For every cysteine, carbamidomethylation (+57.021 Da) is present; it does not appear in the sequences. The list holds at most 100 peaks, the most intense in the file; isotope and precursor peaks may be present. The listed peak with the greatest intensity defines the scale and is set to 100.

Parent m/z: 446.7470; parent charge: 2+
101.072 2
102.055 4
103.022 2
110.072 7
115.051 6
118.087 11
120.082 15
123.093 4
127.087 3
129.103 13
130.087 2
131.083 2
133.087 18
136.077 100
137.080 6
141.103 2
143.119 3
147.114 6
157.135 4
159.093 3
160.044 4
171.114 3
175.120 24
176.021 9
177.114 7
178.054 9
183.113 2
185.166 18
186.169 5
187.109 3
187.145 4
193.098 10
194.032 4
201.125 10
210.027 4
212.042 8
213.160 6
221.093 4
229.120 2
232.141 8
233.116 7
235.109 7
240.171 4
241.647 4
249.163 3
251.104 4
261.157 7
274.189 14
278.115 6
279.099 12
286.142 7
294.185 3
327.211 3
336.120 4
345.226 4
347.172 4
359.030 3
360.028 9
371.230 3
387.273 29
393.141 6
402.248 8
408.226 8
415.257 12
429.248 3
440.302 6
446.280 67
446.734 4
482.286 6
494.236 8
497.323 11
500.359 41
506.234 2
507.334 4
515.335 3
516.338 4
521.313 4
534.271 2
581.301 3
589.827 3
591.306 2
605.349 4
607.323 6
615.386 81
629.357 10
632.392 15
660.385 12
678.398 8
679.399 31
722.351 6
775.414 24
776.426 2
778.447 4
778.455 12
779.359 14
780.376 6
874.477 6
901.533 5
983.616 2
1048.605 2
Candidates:
  GGYDLLVR	99%
Formula: C40H65N11O12
Share of listed intensity explained: 34%
Bonds covered: 6 of 7
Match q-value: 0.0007
Protein match: Coatomer subunit gamma-2 (COPG2, Q9UBF2)
Protein's organism: Homo sapiens
Stretches of unproven order: none
Peak assignments: 115.051 is b_2+, 136.077 is imm. Y, 137.080 is imm. Y 13C, 175.120 is y_1+, 274.189 is y_2+, 278.115 is b_3+, 336.120 is internal GYD, 387.273 is y_3+, 393.141 is b_4+, 500.359 is y_4+, 615.386 is y_5+, 778.447 is y_6+

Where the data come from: The biological material was derived from Homo sapiens. Protein digestion was performed with trypsin. Instrument = Orbitrap Exploris 480. These are deconvoluted peaks, so an ion of higher charge, the precursor included, can appear at its 1+ m/z.